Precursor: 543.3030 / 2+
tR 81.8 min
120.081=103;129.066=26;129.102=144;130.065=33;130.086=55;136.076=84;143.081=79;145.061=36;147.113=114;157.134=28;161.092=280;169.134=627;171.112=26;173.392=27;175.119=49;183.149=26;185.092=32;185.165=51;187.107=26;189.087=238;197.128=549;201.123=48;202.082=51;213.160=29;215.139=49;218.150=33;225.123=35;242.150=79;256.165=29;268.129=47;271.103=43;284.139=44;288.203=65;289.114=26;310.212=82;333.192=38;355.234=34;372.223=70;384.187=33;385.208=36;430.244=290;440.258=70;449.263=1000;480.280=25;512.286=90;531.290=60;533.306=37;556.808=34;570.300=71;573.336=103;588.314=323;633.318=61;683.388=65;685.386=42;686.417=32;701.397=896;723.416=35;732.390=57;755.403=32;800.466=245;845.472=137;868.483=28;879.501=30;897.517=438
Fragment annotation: y1 = 147.113; y2 = 333.192; y3 = 430.244; y4 = 531.290; y5 = 588.314; y6 = 701.397; y7 = 800.466; y8 = 897.517; y8^2+ = 449.263; b2 = 189.087; b4 = 385.208; y1-H2O = 129.102; y1-NH3 = 130.086; y5-H2O = 570.300; y6-H2O = 683.388; y8-H2O = 879.501; y8-H2O^2+ = 440.258; b3-H2O = 268.129; b5-H2O = 480.280; a2 = 161.092; internal PV-CO = 169.134; internal IG = 171.112; internal SP = 185.092; internal VI-CO = 185.165; internal PV = 197.128; internal VI = 213.160; internal PW = 284.139; internal PVI = 310.212
Proposed sequence: TSPVIGTPWK
Confidence in the match: high, 99%
Not ruled out: none
Elemental formula: C51H80N12O14 | Calculated monoisotopic mass: 1084.5917 Da | Share of listed intensity explained: 77% | Bonds covered: 8 of 9 | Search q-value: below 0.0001 | Order taken from the database: T1-S2

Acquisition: Label-free metaproteomics of stool microbes from healthy volunteers and ulcerative colitis patients, run in parallel with 16S rRNA sequencing, to find proteins differing between the groups. A subset of samples was also enriched with a biotinylated fluorophosphonate probe to profile active serine hydrolases. Experimental condition: organism: human gut microbiota; material: fecal microbes (stool). The digestion used trypsin. The instrument was Orbitrap Fusion, and the fragmentation method was HCD.